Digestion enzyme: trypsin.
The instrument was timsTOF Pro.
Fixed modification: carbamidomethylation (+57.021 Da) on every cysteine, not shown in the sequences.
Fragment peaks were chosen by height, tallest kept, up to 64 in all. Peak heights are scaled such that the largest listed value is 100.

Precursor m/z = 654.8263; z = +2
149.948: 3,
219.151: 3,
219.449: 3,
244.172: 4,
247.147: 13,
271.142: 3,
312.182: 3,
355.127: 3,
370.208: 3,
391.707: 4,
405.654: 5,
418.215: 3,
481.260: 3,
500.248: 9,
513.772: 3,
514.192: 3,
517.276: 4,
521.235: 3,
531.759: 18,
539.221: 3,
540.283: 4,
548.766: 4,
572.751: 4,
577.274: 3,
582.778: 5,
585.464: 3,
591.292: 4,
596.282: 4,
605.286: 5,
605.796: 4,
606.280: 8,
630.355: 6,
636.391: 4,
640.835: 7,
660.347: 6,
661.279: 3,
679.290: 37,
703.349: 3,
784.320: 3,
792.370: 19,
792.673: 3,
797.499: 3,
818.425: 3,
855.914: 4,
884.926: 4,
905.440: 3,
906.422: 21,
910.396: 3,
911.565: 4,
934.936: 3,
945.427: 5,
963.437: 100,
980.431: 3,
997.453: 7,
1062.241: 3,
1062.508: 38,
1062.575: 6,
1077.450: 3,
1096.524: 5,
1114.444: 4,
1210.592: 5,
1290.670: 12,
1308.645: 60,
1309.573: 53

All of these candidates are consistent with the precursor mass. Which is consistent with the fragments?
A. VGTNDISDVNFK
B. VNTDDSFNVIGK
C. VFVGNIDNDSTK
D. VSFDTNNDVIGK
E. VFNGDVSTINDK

C, peptide VFVGNIDNDSTK. Matched b and y ions stand at 1 for A, 1 for B, 10 for C, 1 for D and 5 for E.

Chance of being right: 99%
Annotated peaks: 219.151: a(2); 247.147: b(2); 271.142: int(VGN); 500.248: b(5)-NH3; 517.276: b(5); 531.759: y(10)++; 596.282: y(11)-H2O++; 605.286: y(11)++; 630.355: b(6); 661.279: y(6)-H2O; 679.290: y(6); 792.370: y(7); 906.422: y(8); 945.427: y(9)-H2O; 963.437: y(9); 1062.508: y(10); 1308.645: parent